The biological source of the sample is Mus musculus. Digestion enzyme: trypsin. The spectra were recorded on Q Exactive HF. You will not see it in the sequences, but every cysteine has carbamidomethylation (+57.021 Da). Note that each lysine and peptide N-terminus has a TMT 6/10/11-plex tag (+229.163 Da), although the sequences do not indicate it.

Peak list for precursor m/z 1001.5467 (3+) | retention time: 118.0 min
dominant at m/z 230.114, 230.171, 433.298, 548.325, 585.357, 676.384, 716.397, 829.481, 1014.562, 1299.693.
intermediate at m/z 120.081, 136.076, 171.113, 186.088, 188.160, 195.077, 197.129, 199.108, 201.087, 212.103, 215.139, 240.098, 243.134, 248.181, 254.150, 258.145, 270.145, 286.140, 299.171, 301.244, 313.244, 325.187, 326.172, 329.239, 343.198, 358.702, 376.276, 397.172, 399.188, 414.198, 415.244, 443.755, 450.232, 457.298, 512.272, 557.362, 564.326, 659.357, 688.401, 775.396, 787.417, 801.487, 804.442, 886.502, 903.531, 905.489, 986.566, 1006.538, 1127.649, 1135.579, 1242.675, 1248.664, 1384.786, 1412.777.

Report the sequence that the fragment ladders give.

Precursor neutral mass is 3001.618 Da (m/z 1001.5467, charge state 3+).

Stepping through the y ions from the C-terminus, beginning from water plus a proton (19.018):
y1 376.276: +357.258 = K(+229.16)
y2 433.298: +57.022 = G
y3 548.325: +115.027 = D
y4 676.384: +128.059 = Q
y5 804.442: +128.058 = Q
y6 905.489: +101.047 = T
y7 1006.538: +101.049 = T
y8 1135.579: +129.041 = E
y9 1248.664: +113.085 = L/I
Step from the final y ion to the whole peptide (MH+): 1753.96 = a gap, left open

b series, reading in from the N-terminus, initial value a proton (1.007):
b1 329.239: +328.232 = V with the terminal +229.16
b2 457.298: +128.059 = Q
b3 585.357: +128.059 = Q
b4 716.397: +131.040 = M
b5 829.481: +113.084 = L/I
b6 886.502: +57.021 = G
b7 1014.562: +128.060 = Q
b8 1127.649: +113.087 = L/I
b9 1242.675: +115.026 = D
b10 1299.693: +57.018 = G
b11 1412.777: +113.084 = L/I

Between the cleavages of b 1412.777 and y 1248.664, by the precursor mass: 342.19 = maybe R + W; order not shown

These steps get as far as VQQMLGQLDGL<342.19>LETTQQDGK, leaving the gaps open. L = Leu or Ile.

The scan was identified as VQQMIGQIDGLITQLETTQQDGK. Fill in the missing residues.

342.19 = ITQ (calculated 342.190)
Peptide mass: 3001.616 Da (calculated).

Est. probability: 99%
Assigned peaks: 171.113 (internal-IG); 186.088 (internal-GQ); 197.129 (internal-IT-18); 212.103 (internal-TQ-18); 215.139 (internal-IT); 230.114 (internal-TQ); 230.171 (intact tag); 243.134 (internal-LE); 286.140 (internal-IDG); 299.171 (internal-IGQ); 301.244 (a1); 325.187 (internal-ITQ-18); 329.239 (b1); 343.198 (internal-ITQ); 376.276 (y1); 414.198 (internal-GQID); 433.298 (y2); 457.298 (b2); 548.325 (y3); 557.362 (a3); 585.357 (b3); 659.357 (y4-17); 676.384 (y4); 688.401 (a4); 716.397 (b4); 787.417 (y5-17); 801.487 (a5); 804.442 (y5); 829.481 (b5); 886.502 (b6); 905.489 (y6); 986.566 (a7); 1006.538 (y7); 1014.562 (b7); 1127.649 (b8); 1135.579 (y8); 1242.675 (b9); 1248.664 (y9); 1299.693 (b10); 1384.786 (a11); 1412.777 (b11)